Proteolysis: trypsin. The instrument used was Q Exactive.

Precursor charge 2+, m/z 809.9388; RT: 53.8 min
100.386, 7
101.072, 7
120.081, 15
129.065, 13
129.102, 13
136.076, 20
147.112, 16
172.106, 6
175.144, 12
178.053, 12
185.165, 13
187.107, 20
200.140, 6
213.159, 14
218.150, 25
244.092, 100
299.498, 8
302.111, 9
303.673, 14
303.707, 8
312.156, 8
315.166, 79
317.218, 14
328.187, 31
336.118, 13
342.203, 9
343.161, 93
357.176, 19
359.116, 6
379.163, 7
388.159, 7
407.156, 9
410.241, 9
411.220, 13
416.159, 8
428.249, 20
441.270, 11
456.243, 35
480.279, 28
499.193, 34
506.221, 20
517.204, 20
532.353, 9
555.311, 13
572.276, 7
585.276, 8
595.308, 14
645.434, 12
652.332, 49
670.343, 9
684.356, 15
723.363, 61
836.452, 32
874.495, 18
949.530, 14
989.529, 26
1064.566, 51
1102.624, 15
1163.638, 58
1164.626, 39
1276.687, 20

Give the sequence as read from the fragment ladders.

The precursor ion at m/z 809.9388 carries charge 2+, so its neutral mass is 1617.863 Da.

y series, read from the C-terminus, starting from water plus a proton (19.018):
y1 147.112: +128.094 = K
y2 218.150: +71.038 = A
y3 317.218: +99.068 = V
y4 480.279: +163.061 = Y
y5 595.308: +115.029 = D
y6 652.332: +57.024 = G
y7 723.363: +71.031 = A
y8 836.452: +113.089 = L/I
y9 949.530: +113.078 = L/I
y10 1064.566: +115.036 = D
y11 1163.638: +99.072 = V
Difference between MH+ and the last y ion: 455.23 = a gap (residues unknown)

b series, N-terminal residue first, counted from a proton (1.007):
b ion 129.065: +128.058 = a gap that may be Q, or A + G (this step gives no order)
b ion 244.092: +115.027 = D
b ion 343.161: +99.069 = V
b ion 456.243: +113.082 = L/I
b ion 555.311: +99.068 = V
b ion 670.343: +115.032 = D

Sequence with mass gaps: [gap 128.058]DVLVDLLAGDYVAK. Any L could be I.

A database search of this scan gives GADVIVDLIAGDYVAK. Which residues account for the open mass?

GA weighs 128.059, for the gap of 128.058.
Peptide mass: 1617.861 Da (calculated).

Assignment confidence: 0.99
Peak identities: b(3) = 244.092 | b(4) = 343.161 | a(4) = 315.166 | y(7) = 723.363 | y(11) = 1163.638 | y(10) = 1064.566 | y(6) = 652.332 | b(5) = 456.243 | y(8) = 836.452 | int(DVI) = 328.187 | y(4) = 480.279 | y(2) = 218.150 | a(5) = 428.249 | imm Y = 136.076 | int(IAGD) = 357.176 | y(1) = 147.112 | int(VI) = 213.159 | y(5) = 595.308 | y(3) = 317.218 | y(9) = 949.530 | int(VI-CO) = 185.165 | b(2) = 129.065 | b(6) = 555.311 | y(1)-H2O = 129.102 | int(GDY) = 336.118 | int(IVDL) = 441.270 | int(DLI) = 342.203 | b(7) = 670.343 | int(AGDY) = 407.156 | a(2) = 101.072 | y(2)-H2O = 200.140